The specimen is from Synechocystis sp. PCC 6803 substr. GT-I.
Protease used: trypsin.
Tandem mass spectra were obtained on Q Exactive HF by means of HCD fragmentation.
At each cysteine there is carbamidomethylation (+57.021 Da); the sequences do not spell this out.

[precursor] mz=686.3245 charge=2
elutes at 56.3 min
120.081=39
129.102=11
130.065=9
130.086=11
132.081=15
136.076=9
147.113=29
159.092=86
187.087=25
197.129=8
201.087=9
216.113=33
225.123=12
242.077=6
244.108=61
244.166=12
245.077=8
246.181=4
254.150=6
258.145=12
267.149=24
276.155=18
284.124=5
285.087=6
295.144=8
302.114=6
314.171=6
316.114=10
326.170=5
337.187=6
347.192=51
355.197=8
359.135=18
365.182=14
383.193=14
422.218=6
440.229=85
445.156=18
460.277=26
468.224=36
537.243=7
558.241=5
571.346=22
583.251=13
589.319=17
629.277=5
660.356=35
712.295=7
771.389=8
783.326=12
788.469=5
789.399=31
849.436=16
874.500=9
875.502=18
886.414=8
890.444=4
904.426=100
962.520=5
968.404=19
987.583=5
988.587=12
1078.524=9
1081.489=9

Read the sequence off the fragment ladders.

The uncharged mass of the precursor at m/z 686.3245 (2+) is 1370.634 Da.

y ladder, starting at 19.018 for water plus a proton, read from the C-terminus:
y1 147.113: +128.095 = K
y2 276.155: +129.042 = E
y3 347.192: +71.037 = A
y4 460.277: +113.085 = L/I
y5 589.319: +129.042 = E
y6 660.356: +71.037 = A
y7 789.399: +129.043 = E
y8 904.426: +115.027 = D
Subtract the last y ion from the whole peptide (MH+): 467.22 = a gap (residues unknown)

b series read N-terminus first; origin at a proton (1.007):
b? 225.123: +224.116 = a gap (residues unknown)
b? 468.224: +243.101 = maybe D + Q, or E + N, or G + W; order not shown
b? 583.251: +115.027 = D
b? 712.295: +129.044 = E
b? 783.326: +71.031 = A

Putting the steps together: [224.116 Da][243.101 Da]DEAELAEK. This is not a full sequence. L stands for leucine or isoleucine, which have the same mass.

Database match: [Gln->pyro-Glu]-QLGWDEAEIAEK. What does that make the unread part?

[Gln->pyro-Glu]-QL accounts for the 224.116 gap (calc. 224.116).
GW accounts for the 243.101 gap (calc. 243.101).
The peptide's calculated mass is 1370.635 Da.

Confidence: 99%
Peak labels: 129.102 y1-18; 130.086 y1-17; 147.113 y1; 159.092 imm W; 197.129 a2; 201.087 EA internal; 216.113 GW-28 internal; 225.123 b2; 244.108 GW internal; 245.077 DE internal; 254.150 a3; 258.145 y2-18; 276.155 y2; 302.114 WD internal; 314.171 AEI internal; 316.114 DEA internal; 347.192 y3; 359.135 GWD internal; 440.229 a4; 445.156 DEAE internal; 460.277 y4; 468.224 b4; 537.243 y9-17^2; 583.251 b5; 589.319 y5; 660.356 y6; 712.295 b6; 771.389 y7-18; 783.326 b7; 789.399 y7; 886.414 y8-18; 904.426 y8